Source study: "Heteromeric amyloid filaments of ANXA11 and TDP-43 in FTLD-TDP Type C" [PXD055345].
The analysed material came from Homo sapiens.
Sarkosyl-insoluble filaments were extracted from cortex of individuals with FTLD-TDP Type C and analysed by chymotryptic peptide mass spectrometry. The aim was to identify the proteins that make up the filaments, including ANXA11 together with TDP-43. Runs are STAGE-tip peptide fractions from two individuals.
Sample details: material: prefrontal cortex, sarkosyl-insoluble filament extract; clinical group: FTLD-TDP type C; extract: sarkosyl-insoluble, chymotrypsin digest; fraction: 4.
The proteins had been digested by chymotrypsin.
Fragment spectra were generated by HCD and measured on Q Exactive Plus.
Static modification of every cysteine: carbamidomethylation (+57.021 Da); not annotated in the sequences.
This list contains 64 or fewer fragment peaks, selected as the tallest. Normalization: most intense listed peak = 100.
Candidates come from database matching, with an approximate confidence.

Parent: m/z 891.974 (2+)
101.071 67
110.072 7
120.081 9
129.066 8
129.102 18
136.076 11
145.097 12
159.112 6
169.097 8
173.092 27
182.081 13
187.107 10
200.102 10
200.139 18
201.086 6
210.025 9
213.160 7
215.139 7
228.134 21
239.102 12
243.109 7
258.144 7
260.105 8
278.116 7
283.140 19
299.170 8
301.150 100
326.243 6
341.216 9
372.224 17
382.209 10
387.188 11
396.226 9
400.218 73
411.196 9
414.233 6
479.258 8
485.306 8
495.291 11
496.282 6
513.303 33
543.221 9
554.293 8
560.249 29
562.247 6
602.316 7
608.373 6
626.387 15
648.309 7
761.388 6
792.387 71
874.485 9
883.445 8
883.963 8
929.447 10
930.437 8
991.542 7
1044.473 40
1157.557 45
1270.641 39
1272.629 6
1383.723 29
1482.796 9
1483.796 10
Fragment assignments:
* 101.07 = Imm-Q
* 110.07 = Imm-H
* 129.07 = internal-AG
* 136.08 = Imm-Y
* 145.10 = a2
* 173.09 = b2
* 182.08 = y1
* 200.10 = internal-AQ
* 200.14 = internal-QV-CO
* 213.16 = internal-VI
* 228.13 = internal-QV
* 239.10 = y2
* 283.14 = b3-H2O
* 299.17 = internal-AQV
* 301.15 = b3
* 326.24 = internal-VII
* 341.22 = internal-QVI
* 372.22 = a4
* 382.21 = b4-H2O
* 396.23 = internal-PGQI
* 400.22 = b4
* 479.26 = internal-ILN(+0.98)H
* 485.31 = a5
* 495.29 = b5-H2O
* 496.28 = b9++
* 513.30 = b5
* 554.29 = internal-PGQISA
* 608.37 = b6-H2O
* 626.39 = b6
* 792.39 = y8
* 929.45 = y9
* 1044.47 = y10
* 1157.56 = y11
* 1270.64 = y12
* 1383.72 = y13
* 1482.80 = y14
* 1483.80 = y14 iso1
Potential peptides:
* TAQVIILN(+0.98)HPGQISAGY 98%
Modifications: deamidation on N8; Explained intensity: 77%; Backbone bonds with an ion: 10 of 16